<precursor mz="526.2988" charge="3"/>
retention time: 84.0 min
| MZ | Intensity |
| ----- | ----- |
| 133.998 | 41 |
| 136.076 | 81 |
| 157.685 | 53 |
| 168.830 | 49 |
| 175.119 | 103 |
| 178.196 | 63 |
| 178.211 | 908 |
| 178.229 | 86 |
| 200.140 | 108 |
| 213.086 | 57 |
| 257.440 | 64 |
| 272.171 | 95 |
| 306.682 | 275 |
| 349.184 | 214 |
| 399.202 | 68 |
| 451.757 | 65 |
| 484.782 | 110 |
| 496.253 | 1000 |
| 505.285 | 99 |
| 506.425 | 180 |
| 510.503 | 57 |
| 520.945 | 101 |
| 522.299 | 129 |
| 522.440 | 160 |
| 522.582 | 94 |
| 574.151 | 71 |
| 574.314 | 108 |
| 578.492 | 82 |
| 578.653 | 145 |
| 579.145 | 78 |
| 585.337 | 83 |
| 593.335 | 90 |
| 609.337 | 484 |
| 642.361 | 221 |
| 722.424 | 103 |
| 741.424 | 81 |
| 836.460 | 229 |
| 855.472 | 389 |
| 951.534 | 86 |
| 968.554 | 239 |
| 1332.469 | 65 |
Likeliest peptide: KTNIQGVNLLFSSR [firm]
Monoisotopic mass: 1575.8733 Da
Error: +0.8 ppm
Intensity explained: 50%
Neutral mass: 1575.875 Da
Assigned peaks: y4 at 496.253 | y5 at 609.337 | b8 at 855.472 | b9 at 968.554 | y7 at 836.460 | b6 at 642.361 | y3 at 349.184 | b9++ at 484.782 | y1 at 175.119 | y6 at 722.424 | b9-NH3 at 951.534 | b5 at 585.337 | b7 at 741.424 | QGVN internal at 399.202

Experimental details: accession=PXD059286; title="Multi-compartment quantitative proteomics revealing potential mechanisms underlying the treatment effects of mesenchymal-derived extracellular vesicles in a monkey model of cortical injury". The sample originates from Macaca mulatta. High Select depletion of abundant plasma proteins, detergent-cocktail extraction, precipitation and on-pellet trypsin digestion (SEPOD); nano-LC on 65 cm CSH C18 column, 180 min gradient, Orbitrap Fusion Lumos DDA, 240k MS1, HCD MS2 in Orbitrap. The sample: material: depleted plasma; health: cortical injury of primary motor cortex; time: 14 days after injury (before second infusion). Protease: trypsin. Fragment spectra were generated by HCD and measured on Orbitrap Fusion Lumos.